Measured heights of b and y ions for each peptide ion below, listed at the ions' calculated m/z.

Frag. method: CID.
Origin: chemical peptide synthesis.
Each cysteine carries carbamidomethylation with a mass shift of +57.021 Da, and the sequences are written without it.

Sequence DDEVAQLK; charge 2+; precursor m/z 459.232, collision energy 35
147.113 9 y1
231.061 46 b2
260.197 59 y2
344.205 6 y6 2+
360.104 68 b3
388.255 36 y3
401.719 6 y7 2+
530.209 15 b5
558.361 100 y5
658.268 15 b6
687.404 83 y6
771.352 12 b7
802.430 4 y7

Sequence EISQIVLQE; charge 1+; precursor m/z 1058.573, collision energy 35
389.203 2 y3
458.225 3 b4
488.271 6 y4
571.309 15 b5
601.356 10 y5
670.377 61 b6
729.414 5 y6
783.461 100 b7
816.446 12 y7
911.520 97 b8
929.530 3 y8

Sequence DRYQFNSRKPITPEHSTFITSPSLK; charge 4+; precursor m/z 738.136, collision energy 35
260.197 2 y2
444.282 16 y4
531.314 14 y5
534.255 7 b8 2+
535.283 2 b13 3+
540.800 2 y10 2+
563.257 2 b4
578.297 7 b14 3+
585.649 18 y16 3+
598.302 5 b9 2+
609.330 32 y11 2+
623.983 64 b15 3+
628.347 2 y17 3+
632.361 41 y6
646.828 32 b10 2+
652.994 100 b16 3+
673.851 2 y12 2+
686.677 43 b17 3+
703.370 9 b11 2+
709.392 75 y19 3+
722.378 16 y13 2+
745.445 39 y7
747.406 5 y20 3+
753.894 7 b12 2+
772.901 20 y14 2+
796.429 2 y21 3+
802.421 7 b13 2+
807.077 11 b20 3+
824.369 27 b6
829.443 2 y15 2+
836.087 11 b21 3+
839.115 2 y22 3+
866.942 68 b14 2+
868.438 23 b22 3+
877.970 5 y16 2+
892.514 57 y8
893.469 25 y23 3+
897.449 9 b23 3+
911.401 5 b7
935.471 41 b15 2+
942.017 7 y17 2+
978.987 2 b16 2+
993.562 43 y9
1063.584 2 y19 2+
1080.594 39 y10
1159.587 2 b19 2+
1217.652 2 y11

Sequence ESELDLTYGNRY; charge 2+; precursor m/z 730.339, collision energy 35
338.182 8 y2
346.124 7 b3
443.725 2 y7 2+
452.225 15 y3
459.209 5 b4
509.247 100 y4
557.780 9 y9 2+
574.235 14 b5
622.301 16 y10 2+
639.802 42 b11 2+
665.817 3 y11 2+
672.310 100 y5
687.320 18 b6
773.358 95 y6
788.367 20 b7
886.442 40 y7
951.431 14 b8
1001.469 48 y8
1008.452 5 b9
1114.553 13 y9
1122.495 3 b10
1243.595 4 y10
1278.596 2 b11

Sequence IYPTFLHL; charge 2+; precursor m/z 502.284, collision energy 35
277.155 37 b2
364.211 53 y6 2+
436.737 3 b7 2+
445.742 3 y7 2+
475.255 1 b4
630.361 1 y5
727.414 100 y6

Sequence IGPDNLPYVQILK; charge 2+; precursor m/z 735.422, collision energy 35
260.197 3 y2
373.281 4 y3
383.193 4 b4
497.235 5 b5
501.340 9 y4
600.408 4 y5
601.843 4 y10 2+
610.320 9 b6
650.369 26 y11 2+
678.880 16 y12 2+
707.372 7 b7
763.471 3 y6
860.524 100 y7
870.436 2 b8
969.504 4 b9
973.608 11 y8
1087.651 11 y9
1097.563 5 b10
1202.678 1 y10
1210.647 6 b11
1323.731 4 b12

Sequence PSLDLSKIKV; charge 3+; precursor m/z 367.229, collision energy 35
118.086 4 y1
185.092 7 b2
244.184 2 y4 2+
246.181 2 y2
287.700 7 y5 2+
298.176 2 b3
344.242 100 y6 2+
359.265 21 y3
401.755 6 y7 2+
413.203 47 b4
427.753 1 b8 2+
458.297 25 y8 2+
487.360 7 y4
491.800 28 b9 2+
501.813 98 y9 2+
526.287 5 b5
574.392 7 y5
613.319 2 b6
687.476 2 y6
802.503 4 y7
854.498 1 b8

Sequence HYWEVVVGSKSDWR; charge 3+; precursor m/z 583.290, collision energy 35
175.119 3 y1
282.132 2 y4 2+
301.130 17 b2
346.180 1 y5 2+
361.198 66 y2
389.696 1 y6 2+
407.698 2 b6 2+
418.206 6 y7 2+
457.232 2 b7 2+
467.741 6 y8 2+
476.225 4 y3
485.743 4 b8 2+
487.209 3 b3
517.275 3 y9 2+
529.259 2 b9 2+
563.257 15 y4
566.809 16 y10 2+
593.306 1 b10 2+
616.251 5 b4
631.330 4 y11 2+
636.822 2 b11 2+
691.352 3 y5
694.336 100 b12 2+
715.320 12 b5
724.370 44 y12 2+
778.384 4 y6
787.375 3 b13 2+
805.902 34 y13 2+
814.388 11 b6
835.406 16 y7
913.457 5 b7
934.474 5 y8
970.478 2 b8
1033.542 2 y9
1057.510 2 b9

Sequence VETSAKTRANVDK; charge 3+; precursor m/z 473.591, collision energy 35
147.113 2 y1
229.118 13 b2
330.166 2 b3
402.222 3 y7 2+
466.270 1 y8 2+
501.788 3 y9 2+
545.304 19 y10 2+
546.288 3 y5
579.317 2 b11 2+
595.828 100 y11 2+
636.831 37 b12 2+
660.349 42 y12 2+

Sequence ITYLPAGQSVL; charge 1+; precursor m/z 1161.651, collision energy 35
491.286 1 b4
659.376 19 b6
671.372 100 y7
716.398 3 b7
784.456 22 y8
844.456 25 b8
931.488 16 b9
947.520 11 y9
1030.557 83 b10
1048.567 17 y10